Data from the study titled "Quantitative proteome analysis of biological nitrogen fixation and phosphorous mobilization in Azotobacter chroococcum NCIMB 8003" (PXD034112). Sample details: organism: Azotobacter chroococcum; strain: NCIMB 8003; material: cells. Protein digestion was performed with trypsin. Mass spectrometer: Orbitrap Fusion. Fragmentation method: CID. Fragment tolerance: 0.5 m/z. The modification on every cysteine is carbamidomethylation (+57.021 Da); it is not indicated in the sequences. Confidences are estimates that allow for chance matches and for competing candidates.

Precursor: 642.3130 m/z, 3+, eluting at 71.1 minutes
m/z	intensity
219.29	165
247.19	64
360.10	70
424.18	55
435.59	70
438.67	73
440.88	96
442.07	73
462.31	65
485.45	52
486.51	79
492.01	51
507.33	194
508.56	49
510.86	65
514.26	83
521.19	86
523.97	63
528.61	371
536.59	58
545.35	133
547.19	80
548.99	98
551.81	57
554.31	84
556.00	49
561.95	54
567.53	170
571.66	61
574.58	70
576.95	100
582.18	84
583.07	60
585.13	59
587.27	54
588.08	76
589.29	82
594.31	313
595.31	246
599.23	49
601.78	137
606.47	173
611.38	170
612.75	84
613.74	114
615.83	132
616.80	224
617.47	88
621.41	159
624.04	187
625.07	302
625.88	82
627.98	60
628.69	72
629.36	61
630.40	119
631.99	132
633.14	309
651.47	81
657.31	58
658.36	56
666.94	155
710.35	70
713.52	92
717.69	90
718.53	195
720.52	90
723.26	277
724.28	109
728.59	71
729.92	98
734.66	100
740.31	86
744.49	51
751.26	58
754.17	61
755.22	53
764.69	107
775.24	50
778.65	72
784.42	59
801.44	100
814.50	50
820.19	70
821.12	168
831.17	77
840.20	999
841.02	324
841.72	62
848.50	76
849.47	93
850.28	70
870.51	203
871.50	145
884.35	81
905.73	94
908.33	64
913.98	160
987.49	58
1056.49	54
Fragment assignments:
- y14 2+, 840.20
- b9 2+, 528.61
- y5, 594.31
- y6, 723.26
- y7, 870.51
- y4, 507.33
- y10 2+, 611.38
- y7 13C, 871.50
- b10 2+, 601.78
- y6 13C, 724.28
- y3, 360.10
- b8, 908.33
- b2, 247.19
Best candidate: VFGDERGFFFESFNAR - 0.99
Modified residues: none
Elemental formula: C90H121N23O25
Share of listed intensity explained: 27%
Bonds covered: 8 of 15
Observed mass: 1923.917 Da
Order not fixed by the main ion series: V1-F2, G3-R6, G7-F8, N14-R16